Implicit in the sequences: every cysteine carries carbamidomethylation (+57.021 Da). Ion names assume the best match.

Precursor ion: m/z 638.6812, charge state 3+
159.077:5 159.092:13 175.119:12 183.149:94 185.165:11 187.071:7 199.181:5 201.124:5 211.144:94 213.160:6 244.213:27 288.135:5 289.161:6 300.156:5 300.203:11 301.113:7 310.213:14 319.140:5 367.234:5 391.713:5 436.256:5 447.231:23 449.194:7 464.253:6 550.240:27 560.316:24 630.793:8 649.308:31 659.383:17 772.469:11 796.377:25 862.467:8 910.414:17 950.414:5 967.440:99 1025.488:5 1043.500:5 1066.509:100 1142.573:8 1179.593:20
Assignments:
  175.119 y1 +R
  289.161 y2 +N
  447.231 y4 +GT
  560.316 y5 +I
  659.383 y6 +V
  772.469 y7 +I
  187.071 b2 +GE
  300.156 b3 +I
  1043.500 b10
  1142.573 b11 +V
  1025.488 b10-H2O
  159.077 a2
Putative IDs: {"GEIIGDKNESVIVIGTNR": "high, 99%"}
Share of listed intensity explained: 16%
Bond coverage: 9 of 17
Protein: Rhodanese domain-containing protein (EHI_177300, C4LY34)
Observed mass: 1913.022 Da
Order not fixed by the main ion series: G1-E2, I4-S10, G15-T16

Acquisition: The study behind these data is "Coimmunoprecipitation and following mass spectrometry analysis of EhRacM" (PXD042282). This sample is of Entamoeba histolytica HM-1:IMSS origin. Experimental condition: strain: HM-1:IMSS; material: trophozoites; genotype: HA-EhRacM overexpression; treatment: DSP crosslinking; medium: BIS medium; extract: anti-HA co-immunoprecipitation eluate. The peptides come from proteins digested with trypsin. Analysis was carried out on Orbitrap Fusion Lumos.